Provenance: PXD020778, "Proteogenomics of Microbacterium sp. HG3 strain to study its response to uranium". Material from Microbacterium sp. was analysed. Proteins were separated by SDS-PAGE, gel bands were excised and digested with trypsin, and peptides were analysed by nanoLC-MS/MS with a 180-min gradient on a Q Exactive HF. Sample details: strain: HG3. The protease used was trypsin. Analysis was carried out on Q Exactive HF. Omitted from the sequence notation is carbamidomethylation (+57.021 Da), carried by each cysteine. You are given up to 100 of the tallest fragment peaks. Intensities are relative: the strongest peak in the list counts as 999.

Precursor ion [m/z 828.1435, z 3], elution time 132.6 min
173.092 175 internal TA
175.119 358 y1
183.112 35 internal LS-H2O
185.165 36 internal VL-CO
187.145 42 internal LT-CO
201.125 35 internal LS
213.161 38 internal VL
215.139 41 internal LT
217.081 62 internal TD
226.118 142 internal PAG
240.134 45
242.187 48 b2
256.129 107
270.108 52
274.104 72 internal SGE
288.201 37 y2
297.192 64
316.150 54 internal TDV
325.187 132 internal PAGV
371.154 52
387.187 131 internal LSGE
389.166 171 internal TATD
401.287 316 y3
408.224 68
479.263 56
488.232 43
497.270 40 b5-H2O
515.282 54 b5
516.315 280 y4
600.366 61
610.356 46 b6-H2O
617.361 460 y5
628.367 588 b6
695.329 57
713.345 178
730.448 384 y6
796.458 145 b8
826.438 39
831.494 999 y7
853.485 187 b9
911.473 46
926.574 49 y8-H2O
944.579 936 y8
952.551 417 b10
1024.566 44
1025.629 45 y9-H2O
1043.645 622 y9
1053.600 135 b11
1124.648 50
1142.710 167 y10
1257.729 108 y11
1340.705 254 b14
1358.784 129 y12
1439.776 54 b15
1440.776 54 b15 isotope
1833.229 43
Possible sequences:
#1 KLSGEIPAGVTATDVVLTITDLLR | near certain
Modified residues: none
Molecular formula: C110H192N28O36
Mass error: +1.3 ppm
Explained intensity: 89%
Neutral mass: 2481.409 Da
Specificity: one end was not made by the enzyme